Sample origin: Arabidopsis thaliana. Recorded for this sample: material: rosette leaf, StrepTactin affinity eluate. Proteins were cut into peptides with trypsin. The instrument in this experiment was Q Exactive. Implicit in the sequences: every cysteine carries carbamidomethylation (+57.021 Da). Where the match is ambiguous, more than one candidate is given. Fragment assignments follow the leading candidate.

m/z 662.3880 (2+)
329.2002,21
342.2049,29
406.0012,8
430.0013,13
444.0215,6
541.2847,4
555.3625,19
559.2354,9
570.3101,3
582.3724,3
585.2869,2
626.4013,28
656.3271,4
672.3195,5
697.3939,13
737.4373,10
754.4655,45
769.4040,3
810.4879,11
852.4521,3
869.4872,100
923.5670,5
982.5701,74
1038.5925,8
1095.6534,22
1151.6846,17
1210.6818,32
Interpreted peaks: 555.3625 = y5, 626.4013 = y6, 754.4655 = y7, 869.4872 = y8, 982.5701 = y9, 1095.6534 = y10, 1210.6818 = y11, 342.2049 = b3, 570.3101 = b5, 769.4040 = b7, 1151.6846 = b10, 737.4373 = y7-NH3, 852.4521 = y8-NH3
Likeliest peptide: IDILDQALLRPG
Conf.: 0.99
PTMs: none; Monoisotopic mass: 1322.7558 Da; Explained intensity: 78%; Backbone bonds with an ion: 8 of 11; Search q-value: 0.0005; Specificity: one end was not made by the enzyme; Order not fixed by the main ion series: L8-R10, P11-G12